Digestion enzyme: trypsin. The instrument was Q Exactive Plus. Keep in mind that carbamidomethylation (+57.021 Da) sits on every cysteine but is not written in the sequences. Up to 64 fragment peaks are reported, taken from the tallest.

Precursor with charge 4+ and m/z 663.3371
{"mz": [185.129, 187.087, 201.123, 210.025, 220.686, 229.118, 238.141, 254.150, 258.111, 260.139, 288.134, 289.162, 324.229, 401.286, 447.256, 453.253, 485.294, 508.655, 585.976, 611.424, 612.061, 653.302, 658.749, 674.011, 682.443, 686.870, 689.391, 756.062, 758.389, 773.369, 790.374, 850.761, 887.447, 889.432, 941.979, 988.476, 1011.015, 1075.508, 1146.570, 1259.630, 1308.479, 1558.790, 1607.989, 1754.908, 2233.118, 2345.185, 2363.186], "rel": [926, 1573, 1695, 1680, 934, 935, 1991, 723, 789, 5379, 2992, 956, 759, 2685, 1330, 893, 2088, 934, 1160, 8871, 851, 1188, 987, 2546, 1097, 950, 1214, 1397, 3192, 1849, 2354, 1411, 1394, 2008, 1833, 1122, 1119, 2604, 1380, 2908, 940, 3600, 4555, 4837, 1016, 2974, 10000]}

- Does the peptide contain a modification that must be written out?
  The answer is no.

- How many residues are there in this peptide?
  Number of residues: 23.

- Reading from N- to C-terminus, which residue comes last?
  Arginine [R].

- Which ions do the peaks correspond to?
  y2 +NR at 289.162, y6 at 790.374, y7 +V at 889.432, y8 +W at 1075.508, y9 +A at 1146.570, y10 +L at 1259.630, y11^2+ +L at 686.870, y13 +GE at 1558.790, y15 +PV at 1754.908, y17^2+ +GA at 941.979, y18^3+ +H at 674.011, y21 +ETI at 2363.186, b2 +TW at 288.134, b20 at 2233.118, y4-18^2+ at 258.111, b21-17 at 2345.185, a2 at 260.139, int. LA at 185.129, int. PVG at 254.150

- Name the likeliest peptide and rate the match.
  1. TWETIHGAPVGELLAWVKEDENR (prob. 0.99)